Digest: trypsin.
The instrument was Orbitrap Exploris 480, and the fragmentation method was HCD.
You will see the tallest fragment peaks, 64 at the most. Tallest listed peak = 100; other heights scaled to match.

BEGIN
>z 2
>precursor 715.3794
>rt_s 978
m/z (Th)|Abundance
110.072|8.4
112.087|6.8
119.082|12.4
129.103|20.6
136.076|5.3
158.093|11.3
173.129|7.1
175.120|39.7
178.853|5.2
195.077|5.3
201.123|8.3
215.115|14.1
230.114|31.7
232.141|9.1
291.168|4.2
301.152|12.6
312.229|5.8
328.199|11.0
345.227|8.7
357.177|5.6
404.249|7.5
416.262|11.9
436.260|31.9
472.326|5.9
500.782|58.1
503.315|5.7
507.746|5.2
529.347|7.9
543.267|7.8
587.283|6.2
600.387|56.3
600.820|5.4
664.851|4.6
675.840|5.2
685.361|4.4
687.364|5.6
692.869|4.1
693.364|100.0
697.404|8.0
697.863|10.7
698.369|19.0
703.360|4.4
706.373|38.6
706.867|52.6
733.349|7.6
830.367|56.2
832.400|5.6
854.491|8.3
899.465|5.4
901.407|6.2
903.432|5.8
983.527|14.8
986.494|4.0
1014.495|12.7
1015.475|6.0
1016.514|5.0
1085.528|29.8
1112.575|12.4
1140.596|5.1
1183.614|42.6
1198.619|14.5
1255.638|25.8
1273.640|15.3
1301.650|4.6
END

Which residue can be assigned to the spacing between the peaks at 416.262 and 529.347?
Observed 113.085, residue mass 113.084, matched to leucine or isoleucine (L/I).

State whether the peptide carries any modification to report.
No modification to report.

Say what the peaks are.
175.120 y1 | 232.141 y2 | 345.227 y3 | 416.262 y4 | 529.347 y5 | 600.387 y6 | 436.260 y8^2+ | 500.782 y9^2+ | 600.820 y11^2+ | 664.851 y12^2+ | 230.114 b2 | 301.152 b3 | 830.367 b7 | 901.407 b8 | 1014.495 b9 | 507.746 b9^2+ | 1085.528 b10 | 543.267 b10^2+ | 1198.619 b11 | 1255.638 b12 | 158.093 y1-17 | 215.115 y2-17 | 328.199 y3-17 | 697.404 y7-18 | 854.491 y8-17 | 983.527 y9-17 | 1112.575 y10-17 | 1183.614 y11-17 | 986.494 a9 | 706.373 precursor-18^2+ | 706.867 precursor-17^2+ | 112.087 imm. R-17

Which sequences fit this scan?
TQAEERDALALGR
Reliability: secure
Lower-ranked matches: -

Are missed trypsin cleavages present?
Uncut after R6; total 1.

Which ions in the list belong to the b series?
b2, b3, b7, b8, b9, b10, b11 and b12.

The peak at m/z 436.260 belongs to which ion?
That peak, m/z 436.260, is y8^2+: the last 8 residues (RDALALGR), charge 2+.

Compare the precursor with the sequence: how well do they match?
Using the theoretical m/z of 715.3733, one obtains an error of +8.5 ppm.